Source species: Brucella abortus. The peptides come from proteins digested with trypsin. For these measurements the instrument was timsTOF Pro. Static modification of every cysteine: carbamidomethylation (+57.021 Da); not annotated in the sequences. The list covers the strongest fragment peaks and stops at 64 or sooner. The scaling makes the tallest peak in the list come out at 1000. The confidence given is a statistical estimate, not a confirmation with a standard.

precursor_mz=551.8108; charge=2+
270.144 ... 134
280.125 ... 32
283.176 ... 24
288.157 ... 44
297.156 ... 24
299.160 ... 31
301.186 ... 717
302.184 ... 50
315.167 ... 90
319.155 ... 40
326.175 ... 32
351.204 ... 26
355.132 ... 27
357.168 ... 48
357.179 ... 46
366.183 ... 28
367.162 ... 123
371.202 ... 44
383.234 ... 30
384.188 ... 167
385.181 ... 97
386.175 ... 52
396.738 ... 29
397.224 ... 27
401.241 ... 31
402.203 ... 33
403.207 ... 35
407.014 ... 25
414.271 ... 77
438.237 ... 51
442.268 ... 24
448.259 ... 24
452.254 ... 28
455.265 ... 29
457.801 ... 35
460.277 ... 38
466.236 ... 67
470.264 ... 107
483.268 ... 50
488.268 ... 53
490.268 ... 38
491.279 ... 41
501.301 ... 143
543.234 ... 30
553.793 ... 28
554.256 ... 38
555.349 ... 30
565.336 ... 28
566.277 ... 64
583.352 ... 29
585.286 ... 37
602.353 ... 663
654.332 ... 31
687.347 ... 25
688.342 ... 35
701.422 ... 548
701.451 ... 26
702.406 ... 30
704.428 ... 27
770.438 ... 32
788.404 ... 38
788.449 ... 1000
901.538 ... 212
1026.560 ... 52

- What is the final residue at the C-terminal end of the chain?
  Lysine (K)

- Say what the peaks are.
  int. SVT-H2O (270.144), y3-H2O (283.176), int. SVT (288.157), b3-H2O (297.156), y3 (301.186), b3 (315.167), b4-H2O (384.188), int. LSVT (401.241), b4 (402.203), y4 (414.271), y9-H2O(2+) (442.268), y5 (501.301), b6-NH3 (585.286), y6 (602.353), y7 (701.422), y8-H2O (770.438), y8 (788.449), y9 (901.538)

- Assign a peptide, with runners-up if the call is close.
  SNLSVTSLPGK
Confidence: firm, 99%

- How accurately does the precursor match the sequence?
  The calculated m/z equals 551.8088; accordingly, the error equals +3.7 ppm.

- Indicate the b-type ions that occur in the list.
  b3 and b4.

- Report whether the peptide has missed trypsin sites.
  Missed cleavages: none.